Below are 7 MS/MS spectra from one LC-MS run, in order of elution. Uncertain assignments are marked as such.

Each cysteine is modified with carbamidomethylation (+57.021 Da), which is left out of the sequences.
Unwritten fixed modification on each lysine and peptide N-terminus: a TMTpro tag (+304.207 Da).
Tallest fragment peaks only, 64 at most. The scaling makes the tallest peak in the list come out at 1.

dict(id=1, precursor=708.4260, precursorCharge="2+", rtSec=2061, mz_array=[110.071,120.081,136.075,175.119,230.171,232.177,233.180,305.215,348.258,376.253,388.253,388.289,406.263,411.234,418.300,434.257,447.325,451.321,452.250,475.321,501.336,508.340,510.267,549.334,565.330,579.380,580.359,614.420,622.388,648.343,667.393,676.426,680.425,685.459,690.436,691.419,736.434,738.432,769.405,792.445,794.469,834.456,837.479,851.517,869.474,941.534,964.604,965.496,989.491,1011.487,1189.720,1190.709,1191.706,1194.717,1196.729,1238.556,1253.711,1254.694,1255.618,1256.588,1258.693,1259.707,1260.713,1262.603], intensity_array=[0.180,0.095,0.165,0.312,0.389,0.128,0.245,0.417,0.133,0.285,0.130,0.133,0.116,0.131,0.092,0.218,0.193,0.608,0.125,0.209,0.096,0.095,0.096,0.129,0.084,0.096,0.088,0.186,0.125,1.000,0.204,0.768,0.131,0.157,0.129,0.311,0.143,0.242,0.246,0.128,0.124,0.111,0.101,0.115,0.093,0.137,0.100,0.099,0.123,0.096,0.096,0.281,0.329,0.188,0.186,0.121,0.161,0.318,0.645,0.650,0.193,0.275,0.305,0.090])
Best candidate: M[Oxidation]ILASEK
Chance of being right: 0.90
Competing matches: nothing close
Matched intensity: 23%
Species: Homo sapiens
Residues whose order the peaks leave open: none
Annotation:
mz,ion
305.215,cleaved tag
451.321,y1
452.250,b1
501.336,b2-CH4SO
565.330,b2
580.359,y2
614.420,b3-CH4SO
667.393,y3
676.426,precursor-CH4SO^2+
685.459,b4-CH4SO
738.432,y4
851.517,y5
964.604,y6
Likely interfering peptide: AVFNTQK [z=2] - b2 475.321, y2 579.380, b3 622.388, y3 680.425, b4 736.434, y4 794.469, b5 837.479, y5 941.534

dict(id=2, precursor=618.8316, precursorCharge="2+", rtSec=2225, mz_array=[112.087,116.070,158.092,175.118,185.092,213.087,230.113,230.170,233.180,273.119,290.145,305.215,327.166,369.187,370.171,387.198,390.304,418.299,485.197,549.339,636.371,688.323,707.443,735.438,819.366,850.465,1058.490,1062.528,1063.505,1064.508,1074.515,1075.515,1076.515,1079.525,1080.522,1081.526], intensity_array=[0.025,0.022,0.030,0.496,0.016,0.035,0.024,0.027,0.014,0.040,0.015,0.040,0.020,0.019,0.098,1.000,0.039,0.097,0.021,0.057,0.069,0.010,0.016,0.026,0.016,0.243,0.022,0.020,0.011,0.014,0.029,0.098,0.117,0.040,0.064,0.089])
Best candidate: LMSVDPDR
Chance of being right: 0.99
Competing matches: nothing close
Matched intensity: 80%
Species: Homo sapiens
Residues whose order the peaks leave open: none
Annotation:
mz,ion
112.087,immonium R-NH3
158.092,y1-NH3
175.118,y1
185.092,internal-DP-CO
213.087,internal-DP
273.119,y2-NH3
290.145,y2
305.215,cleaved tag
369.187,y3-H2O
370.171,y3-NH3
387.198,y3
390.304,a1
418.299,b1
485.197,y4-NH3
549.339,b2
636.371,b3
688.323,y6
707.443,a4
735.438,b4
819.366,y7
850.465,b5

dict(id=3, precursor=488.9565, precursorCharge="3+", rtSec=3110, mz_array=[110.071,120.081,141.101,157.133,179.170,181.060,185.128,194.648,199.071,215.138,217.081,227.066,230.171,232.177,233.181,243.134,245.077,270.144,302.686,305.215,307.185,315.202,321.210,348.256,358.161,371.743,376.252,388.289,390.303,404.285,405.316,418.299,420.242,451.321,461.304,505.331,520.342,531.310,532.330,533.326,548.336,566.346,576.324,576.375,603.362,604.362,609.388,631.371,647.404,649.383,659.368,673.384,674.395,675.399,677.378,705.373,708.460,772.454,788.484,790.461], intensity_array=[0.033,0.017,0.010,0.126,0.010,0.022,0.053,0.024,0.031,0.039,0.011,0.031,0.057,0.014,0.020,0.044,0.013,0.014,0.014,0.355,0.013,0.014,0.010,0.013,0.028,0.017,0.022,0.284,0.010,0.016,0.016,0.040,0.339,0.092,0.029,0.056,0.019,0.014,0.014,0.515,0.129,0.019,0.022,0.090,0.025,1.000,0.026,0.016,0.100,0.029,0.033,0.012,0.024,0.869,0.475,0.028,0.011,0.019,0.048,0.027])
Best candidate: DLAALED[Dehydrated]K
Chance of being right: 0.85
Competing matches: nothing close
Matched intensity: 80%
Species: Homo sapiens
Residues whose order the peaks leave open: none
Annotation:
mz,ion
157.133,internal-LA-CO
185.128,internal-LA
199.071,internal-ED[Dehydrated]-CO
215.138,internal-LE-CO
227.066,internal-ED[Dehydrated]
243.134,internal-LE
305.215,cleaved tag
420.242,b1
451.321,y1
505.331,a2
531.310,y2-NH3
533.326,b2
548.336,y2
604.362,b3
647.404,a4
659.368,y3-H2O
675.399,b4
677.378,y3
772.454,y4-H2O
788.484,b5
790.461,y4

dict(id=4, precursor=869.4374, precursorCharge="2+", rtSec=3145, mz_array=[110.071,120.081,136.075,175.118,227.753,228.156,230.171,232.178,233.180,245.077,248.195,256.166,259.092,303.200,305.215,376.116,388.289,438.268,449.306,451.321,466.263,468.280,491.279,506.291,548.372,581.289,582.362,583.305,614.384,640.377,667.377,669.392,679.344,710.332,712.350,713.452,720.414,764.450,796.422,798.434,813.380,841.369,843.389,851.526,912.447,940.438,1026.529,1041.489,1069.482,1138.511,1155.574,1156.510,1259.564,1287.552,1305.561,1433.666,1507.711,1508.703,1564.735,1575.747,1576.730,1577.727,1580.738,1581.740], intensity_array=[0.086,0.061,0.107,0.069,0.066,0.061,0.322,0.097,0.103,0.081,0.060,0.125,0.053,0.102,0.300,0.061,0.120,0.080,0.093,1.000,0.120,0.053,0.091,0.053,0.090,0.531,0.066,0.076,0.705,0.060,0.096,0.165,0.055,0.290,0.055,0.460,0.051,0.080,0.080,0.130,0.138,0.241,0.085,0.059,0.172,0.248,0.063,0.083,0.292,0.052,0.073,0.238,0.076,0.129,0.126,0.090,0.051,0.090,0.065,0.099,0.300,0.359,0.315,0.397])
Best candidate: YDE[Dehydrated]M[Oxidation]VESMK
Chance of being right: 0.80
Competing matches: nothing close
Annotation:
mz,ion
136.075,immonium Y
305.215,cleaved tag
451.321,y1
468.280,b1
582.362,y2
583.305,b2
669.392,y3
798.434,y4
813.380,a4
841.369,b4
912.447,a5
940.438,b5
1026.529,y6-H2O
1041.489,a6
1069.482,b6
1138.511,b7-H2O
1155.574,y7
1156.510,b7
1259.564,a8
1287.552,b8

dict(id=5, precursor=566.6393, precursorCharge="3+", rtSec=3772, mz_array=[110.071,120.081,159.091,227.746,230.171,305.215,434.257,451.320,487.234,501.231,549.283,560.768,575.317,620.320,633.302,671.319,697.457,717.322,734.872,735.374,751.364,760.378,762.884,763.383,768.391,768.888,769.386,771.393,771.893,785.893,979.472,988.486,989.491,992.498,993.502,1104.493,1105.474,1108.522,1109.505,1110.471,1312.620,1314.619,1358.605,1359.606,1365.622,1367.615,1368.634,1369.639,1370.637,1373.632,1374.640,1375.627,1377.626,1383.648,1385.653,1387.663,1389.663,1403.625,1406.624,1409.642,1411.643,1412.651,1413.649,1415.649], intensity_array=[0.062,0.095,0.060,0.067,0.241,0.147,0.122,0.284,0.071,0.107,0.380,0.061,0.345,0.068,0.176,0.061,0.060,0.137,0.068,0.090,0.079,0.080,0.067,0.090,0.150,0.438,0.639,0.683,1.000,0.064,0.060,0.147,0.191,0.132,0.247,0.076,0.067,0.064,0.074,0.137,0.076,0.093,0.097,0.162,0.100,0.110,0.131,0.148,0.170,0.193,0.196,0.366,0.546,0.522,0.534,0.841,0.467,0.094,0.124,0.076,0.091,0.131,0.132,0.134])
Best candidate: EDAMVEFVK plus a sodium ion in place of a proton (+21.982 Da), site not determined
Chance of being right: 0.40
Competing matches: nothing close
Annotation:
mz,ion
120.081,immonium F
305.215,cleaved tag
434.257,b1
451.320,y1
549.283,b2
575.317,y7^2+
620.320,b3
697.457,y3
751.364,b4

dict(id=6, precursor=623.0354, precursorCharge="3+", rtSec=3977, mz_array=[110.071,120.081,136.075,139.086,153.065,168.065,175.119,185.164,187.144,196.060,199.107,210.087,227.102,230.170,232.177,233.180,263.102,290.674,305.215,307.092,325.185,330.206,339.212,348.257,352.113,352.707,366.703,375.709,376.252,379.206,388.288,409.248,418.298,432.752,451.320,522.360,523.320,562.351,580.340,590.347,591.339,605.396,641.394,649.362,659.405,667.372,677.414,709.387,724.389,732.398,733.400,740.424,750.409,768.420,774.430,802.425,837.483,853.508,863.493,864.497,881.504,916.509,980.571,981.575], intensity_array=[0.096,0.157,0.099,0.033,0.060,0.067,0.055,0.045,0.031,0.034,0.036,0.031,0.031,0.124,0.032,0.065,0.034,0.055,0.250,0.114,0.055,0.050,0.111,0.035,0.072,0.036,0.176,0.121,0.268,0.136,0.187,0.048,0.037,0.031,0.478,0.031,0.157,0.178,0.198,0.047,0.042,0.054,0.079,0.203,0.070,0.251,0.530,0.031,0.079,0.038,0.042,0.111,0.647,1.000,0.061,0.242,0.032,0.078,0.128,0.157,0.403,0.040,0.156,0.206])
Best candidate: AFGSTIVIN[Ammonia-loss]PEK
Chance of being right: 0.40
Competing matches: nothing close
Annotation:
mz,ion
120.081,immonium F
199.107,internal-PE-CO
227.102,internal-PE
305.215,cleaved tag
330.206,y3-H2O^2+
339.212,y3^2+
348.257,a1
376.252,b1
379.206,y4-NH3^2+
451.320,y1
523.320,b2
562.351,y2-H2O
580.340,b3
649.362,b4-H2O
659.405,y3-H2O
667.372,b4
677.414,y3
740.424,a5
750.409,b5-H2O
768.420,b5
774.430,y4
853.508,a6
863.493,b6-H2O
881.504,b6
980.571,b7

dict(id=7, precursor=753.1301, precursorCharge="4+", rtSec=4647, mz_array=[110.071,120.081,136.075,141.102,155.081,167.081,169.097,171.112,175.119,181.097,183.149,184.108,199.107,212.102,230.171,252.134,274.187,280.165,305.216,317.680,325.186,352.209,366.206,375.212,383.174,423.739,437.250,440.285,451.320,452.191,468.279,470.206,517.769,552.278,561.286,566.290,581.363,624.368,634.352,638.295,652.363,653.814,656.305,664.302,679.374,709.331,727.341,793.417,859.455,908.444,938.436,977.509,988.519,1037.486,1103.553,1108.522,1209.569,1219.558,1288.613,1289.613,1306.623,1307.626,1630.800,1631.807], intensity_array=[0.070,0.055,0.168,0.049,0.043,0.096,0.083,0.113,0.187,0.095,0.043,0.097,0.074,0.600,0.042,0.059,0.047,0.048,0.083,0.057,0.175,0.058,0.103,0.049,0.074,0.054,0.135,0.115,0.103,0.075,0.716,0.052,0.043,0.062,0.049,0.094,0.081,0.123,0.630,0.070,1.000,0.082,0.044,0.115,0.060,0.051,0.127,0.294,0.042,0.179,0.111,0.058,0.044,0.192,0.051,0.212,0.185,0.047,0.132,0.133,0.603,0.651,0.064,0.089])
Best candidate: YPSPPMGSVSAPNLPTAEDNLEYVR isolated at M+1
Chance of being right: 0.98
Competing matches: nothing close
Matched intensity: 81%
Species: Homo sapiens
Residues whose order the peaks leave open: P2-S3, P4-M6, G7-A11, P12-L14
Annotation:
mz,ion
136.075,immonium Y
141.102,internal-AP-CO
169.097,internal-AP
171.112,internal-PT-CO
175.119,y1
181.097,internal-PT-H2O
184.108,internal-PN-CO
199.107,internal-PT
212.102,internal-PN
274.187,y2
305.216,cleaved tag
325.186,internal-PNL
383.174,internal-PPMG
437.250,y3
440.285,a1
468.279,b1
470.206,internal-PPMGS
566.290,y4
624.368,a3
634.352,b3-H2O
652.363,b3
653.814,y11^2+
679.374,y5
793.417,y6
908.444,y7
977.509,b6
1037.486,y8
1103.553,b8-H2O
1108.522,y9
1209.569,y10
1288.613,y11-H2O
1289.613,y11-H2O isotope
1306.623,y11
1307.626,y11 isotope
1630.800,y14
1631.807,y14 isotope

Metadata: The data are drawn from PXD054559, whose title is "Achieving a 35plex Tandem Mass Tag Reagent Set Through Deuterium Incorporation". Organism: Homo sapiens. Cell lysis in 8 M urea/EPPS, reduction (TCEP), alkylation (iodoacetamide), chloroform-methanol precipitation, Lys-C/trypsin digestion, TMTpro/TMTproD labelling with bridge channel, pooling, Sep-Pak desalting; Orbitrap Exploris 480 / Eclipse LC-MS/MS. Conditions of this sample: material: cells. enzyme=trypsin. The peptide ions were fragmented by HCD.